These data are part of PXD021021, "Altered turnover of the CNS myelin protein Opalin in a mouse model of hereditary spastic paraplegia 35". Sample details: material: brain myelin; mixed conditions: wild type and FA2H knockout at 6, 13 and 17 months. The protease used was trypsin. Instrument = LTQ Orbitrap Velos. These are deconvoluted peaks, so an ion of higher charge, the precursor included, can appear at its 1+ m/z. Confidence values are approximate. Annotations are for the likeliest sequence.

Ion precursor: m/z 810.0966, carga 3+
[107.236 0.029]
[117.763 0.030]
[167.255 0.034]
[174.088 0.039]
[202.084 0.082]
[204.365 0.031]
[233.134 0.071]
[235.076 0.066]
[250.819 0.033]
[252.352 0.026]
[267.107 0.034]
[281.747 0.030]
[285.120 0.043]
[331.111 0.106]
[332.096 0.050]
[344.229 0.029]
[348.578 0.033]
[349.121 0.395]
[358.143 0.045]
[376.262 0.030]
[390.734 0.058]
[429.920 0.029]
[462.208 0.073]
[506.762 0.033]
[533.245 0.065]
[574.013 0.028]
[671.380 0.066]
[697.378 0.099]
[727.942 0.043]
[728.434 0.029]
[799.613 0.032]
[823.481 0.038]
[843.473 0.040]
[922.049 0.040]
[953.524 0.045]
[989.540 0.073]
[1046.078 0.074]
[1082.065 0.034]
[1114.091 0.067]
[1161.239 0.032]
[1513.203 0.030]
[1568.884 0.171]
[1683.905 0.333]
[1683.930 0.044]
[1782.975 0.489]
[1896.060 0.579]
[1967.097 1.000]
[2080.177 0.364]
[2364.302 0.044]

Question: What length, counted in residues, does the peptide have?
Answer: Its length is 19 residues.

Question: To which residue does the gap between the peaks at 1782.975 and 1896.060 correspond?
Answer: The spacing of 113.085 matches leucine or isoleucine (L/I), whose residue mass is 113.084.

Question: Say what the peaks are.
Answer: 697.38 (y5); 671.38 (y9^2+); 1568.88 (y11); 1683.91 (y12); 1782.98 (y13); 1896.06 (y14); 1967.10 (y15); 2080.18 (y16); 202.08 (b2); 349.12 (b3); 462.21 (b4); 533.25 (b5); 285.12 (b3-CH4SO); 331.11 (b3-H2O); 332.10 (b3-NH3); 174.09 (a2); 235.08 (int SM[+15.9949])

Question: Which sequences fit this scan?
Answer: NSM[+15.9949]IALVDNLASK[+229.1629]EPYYVR (confidence 99%)

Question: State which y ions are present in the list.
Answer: y5, y9, y11, y12, y13, y14, y15 and y16.